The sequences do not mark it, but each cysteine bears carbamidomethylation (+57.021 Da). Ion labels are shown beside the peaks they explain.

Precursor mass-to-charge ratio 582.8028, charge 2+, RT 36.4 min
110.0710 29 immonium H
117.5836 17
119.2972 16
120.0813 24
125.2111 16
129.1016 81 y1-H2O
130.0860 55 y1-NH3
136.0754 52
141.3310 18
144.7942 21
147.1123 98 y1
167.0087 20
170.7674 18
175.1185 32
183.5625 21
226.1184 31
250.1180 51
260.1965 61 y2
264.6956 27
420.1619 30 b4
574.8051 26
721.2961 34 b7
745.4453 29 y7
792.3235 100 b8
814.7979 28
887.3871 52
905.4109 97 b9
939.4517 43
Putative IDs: {"[-17.0265]-QGNHTEAALLK": 0.99}
Modifications: cyclisation to pyroglutamate on the N-terminus
Theoretical neutral mass: 1163.5935 Da
Precursor mass error: -2.1 ppm
Share of listed intensity explained: 54%
Source protein: Inositol 1,4,5-trisphosphate-gated calcium channel ITPR2 (ITPR2, Q14571)
Protein's organism: Homo sapiens
Stretches of unproven order: Q1-H4, T5-A7

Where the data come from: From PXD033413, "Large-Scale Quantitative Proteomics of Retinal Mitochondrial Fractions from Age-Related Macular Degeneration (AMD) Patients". The sample derives from Homo sapiens. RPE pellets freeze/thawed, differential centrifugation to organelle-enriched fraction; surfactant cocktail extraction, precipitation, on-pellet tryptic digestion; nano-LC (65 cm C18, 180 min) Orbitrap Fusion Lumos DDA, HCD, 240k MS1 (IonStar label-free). Sample details: material: retinal pigment epithelium, organelle-enriched fraction; clinical group: early AMD (Minnesota Grading System stage 2). The proteins underwent trypsin digestion. Acquired on Orbitrap Fusion Lumos.